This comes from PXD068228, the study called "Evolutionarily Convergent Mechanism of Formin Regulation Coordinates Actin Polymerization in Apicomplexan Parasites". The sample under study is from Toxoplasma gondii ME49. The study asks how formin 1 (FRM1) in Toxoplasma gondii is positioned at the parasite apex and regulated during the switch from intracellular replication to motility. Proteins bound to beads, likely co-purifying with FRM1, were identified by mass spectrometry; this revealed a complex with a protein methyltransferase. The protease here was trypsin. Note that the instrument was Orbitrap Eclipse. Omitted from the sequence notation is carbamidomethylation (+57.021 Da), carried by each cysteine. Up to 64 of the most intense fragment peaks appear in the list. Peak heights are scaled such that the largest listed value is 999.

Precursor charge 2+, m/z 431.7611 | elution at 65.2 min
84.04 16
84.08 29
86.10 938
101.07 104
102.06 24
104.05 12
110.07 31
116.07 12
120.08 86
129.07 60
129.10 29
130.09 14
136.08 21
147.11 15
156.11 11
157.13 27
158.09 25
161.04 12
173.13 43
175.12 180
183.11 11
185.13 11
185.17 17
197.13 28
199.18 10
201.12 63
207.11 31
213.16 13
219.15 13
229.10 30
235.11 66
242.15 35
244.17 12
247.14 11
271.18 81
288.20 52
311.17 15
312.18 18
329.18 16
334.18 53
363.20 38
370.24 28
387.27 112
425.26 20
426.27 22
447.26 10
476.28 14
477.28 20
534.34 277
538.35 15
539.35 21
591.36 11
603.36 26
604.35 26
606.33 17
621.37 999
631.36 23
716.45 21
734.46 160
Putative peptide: GAISFVLR
P(correct): 99%
Chemical formula: C40H67N11O10
Calculated monoisotopic mass: 861.5072 Da
Error: +0.5 ppm
Intensity explained: 87%
Bonds covered: 6 of 7
Protein match: Cell cycle regulator protein (TGME49_221490, S8FB03)
Observed mass: 861.508 Da
Order taken from the database: G1-A2
Peaks accounted for:
mz,ion
86.10,L/I immonium
101.07,a2
120.08,F immonium
129.07,b2
157.13,internal AI-CO
158.09,y1-NH3
173.13,internal IS-CO
175.12,y1
183.11,internal IS-H2O
185.13,internal AI
185.17,internal VL-CO
201.12,internal IS
207.11,internal SF-CO
213.16,internal VL
219.15,internal FV-CO
235.11,internal SF
242.15,b3
247.14,internal FV
271.18,y2-NH3
288.20,y2
311.17,b4-H2O
329.18,b4
334.18,internal SFV
370.24,y3-NH3
387.27,y3
447.26,internal ISFV
534.34,y4
603.36,y5-H2O
604.35,y5-NH3
621.37,y5
716.45,y6-H2O
734.46,y6